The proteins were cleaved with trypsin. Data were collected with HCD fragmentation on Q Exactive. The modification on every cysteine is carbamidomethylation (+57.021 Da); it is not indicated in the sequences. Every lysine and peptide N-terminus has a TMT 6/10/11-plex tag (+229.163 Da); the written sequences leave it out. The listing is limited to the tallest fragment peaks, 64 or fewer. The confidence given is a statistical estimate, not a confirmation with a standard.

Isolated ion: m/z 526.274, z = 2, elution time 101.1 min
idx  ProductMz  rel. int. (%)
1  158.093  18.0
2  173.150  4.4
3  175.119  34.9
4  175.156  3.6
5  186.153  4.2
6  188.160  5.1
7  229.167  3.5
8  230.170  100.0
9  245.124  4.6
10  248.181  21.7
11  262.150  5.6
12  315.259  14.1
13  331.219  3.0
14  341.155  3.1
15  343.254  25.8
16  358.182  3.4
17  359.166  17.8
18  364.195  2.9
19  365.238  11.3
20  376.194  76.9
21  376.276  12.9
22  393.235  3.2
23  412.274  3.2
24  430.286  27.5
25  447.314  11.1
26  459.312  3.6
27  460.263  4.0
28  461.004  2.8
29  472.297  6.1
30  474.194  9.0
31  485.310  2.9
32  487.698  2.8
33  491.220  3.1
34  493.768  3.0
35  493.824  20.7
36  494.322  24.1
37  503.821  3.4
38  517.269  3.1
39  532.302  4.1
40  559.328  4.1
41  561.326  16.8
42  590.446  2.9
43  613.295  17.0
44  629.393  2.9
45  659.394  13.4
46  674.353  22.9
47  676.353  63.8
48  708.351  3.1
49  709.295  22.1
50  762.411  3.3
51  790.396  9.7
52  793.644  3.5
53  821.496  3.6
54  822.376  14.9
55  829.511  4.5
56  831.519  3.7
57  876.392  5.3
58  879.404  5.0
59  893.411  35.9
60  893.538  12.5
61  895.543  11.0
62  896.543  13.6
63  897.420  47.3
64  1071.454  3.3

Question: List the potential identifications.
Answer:
1. LSMDNSR (confidence 99%)

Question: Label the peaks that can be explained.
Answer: y1 175.119, y2 262.150, y3 376.194, y4 491.220, y6 709.295, b1 343.254, b2 430.286, b3 561.326, b4 676.353, b5 790.396, y1-NH3 158.093, y2-NH3 245.124, y3-H2O 358.182, y3-NH3 359.166, y4-NH3 474.194, b2-H2O 412.274, a1 315.259, precursor-H2O 2+ 517.269, whole tag 230.170